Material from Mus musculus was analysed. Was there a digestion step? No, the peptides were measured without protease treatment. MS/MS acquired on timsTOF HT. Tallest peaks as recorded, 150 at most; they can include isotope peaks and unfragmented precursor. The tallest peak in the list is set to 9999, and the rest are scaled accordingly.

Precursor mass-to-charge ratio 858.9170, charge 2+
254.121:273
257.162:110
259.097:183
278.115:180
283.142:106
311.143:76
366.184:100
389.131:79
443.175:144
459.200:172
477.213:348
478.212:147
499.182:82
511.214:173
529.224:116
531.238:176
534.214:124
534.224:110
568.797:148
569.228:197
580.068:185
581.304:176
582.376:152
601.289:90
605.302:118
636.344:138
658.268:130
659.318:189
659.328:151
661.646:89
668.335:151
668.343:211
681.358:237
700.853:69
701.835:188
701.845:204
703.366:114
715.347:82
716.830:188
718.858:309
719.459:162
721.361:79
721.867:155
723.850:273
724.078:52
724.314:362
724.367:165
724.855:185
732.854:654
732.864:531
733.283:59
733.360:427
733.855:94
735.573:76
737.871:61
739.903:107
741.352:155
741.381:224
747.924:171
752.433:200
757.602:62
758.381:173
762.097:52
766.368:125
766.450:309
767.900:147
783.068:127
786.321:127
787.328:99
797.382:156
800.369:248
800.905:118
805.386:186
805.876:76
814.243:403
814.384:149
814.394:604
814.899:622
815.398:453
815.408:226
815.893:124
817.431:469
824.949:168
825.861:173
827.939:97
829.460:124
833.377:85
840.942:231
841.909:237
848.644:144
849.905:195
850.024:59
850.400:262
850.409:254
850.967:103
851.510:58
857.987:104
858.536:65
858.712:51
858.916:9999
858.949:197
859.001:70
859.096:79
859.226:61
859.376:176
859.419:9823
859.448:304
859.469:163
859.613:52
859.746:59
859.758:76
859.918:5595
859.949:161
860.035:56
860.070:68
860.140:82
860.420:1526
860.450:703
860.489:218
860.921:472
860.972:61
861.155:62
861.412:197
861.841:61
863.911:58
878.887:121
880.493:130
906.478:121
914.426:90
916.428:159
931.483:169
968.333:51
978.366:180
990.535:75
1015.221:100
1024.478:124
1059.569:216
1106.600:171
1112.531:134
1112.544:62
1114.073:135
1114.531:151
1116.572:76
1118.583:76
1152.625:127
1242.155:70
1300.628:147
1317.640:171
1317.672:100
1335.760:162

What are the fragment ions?
529.224 y4
658.268 y5
786.321 y6
914.426 y7
1112.531 y9
766.368 y12²⁺
477.213 b5
605.302 b6
931.483 b9
1059.569 b10
1317.640 b12
659.328 b12²⁺
732.864 b13²⁺
814.394 b14²⁺
511.214 y4-H2O
459.200 b5-H2O
1300.628 b12-NH3
723.850 b13-H2O²⁺
805.386 b14-H2O²⁺
805.876 b14-NH3²⁺
849.905 p-H2O²⁺
850.400 p-NH3²⁺
858.916 p²⁺
569.228 internal-EEFY
478.212 b5 iso1
733.360 b13²⁺ iso1
787.328 y6 iso1
814.899 b14²⁺ iso1
815.398 b14²⁺ iso2
815.408 b14²⁺ iso2
815.893 b14²⁺ iso3
850.409 p-H2O²⁺ iso1

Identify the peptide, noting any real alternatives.
GGAYQKPTKQEEFYA [very high]

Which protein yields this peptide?
Syndecan-1 (Sdc1, P18828), residues 297 to 311.

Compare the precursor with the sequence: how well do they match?
We calculate m/z 858.9150, so the error is +2.3 ppm.

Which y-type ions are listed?
y4, y5, y6, y7, y9 and y12.

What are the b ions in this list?
b5, b6, b9, b10, b12, b13 and b14.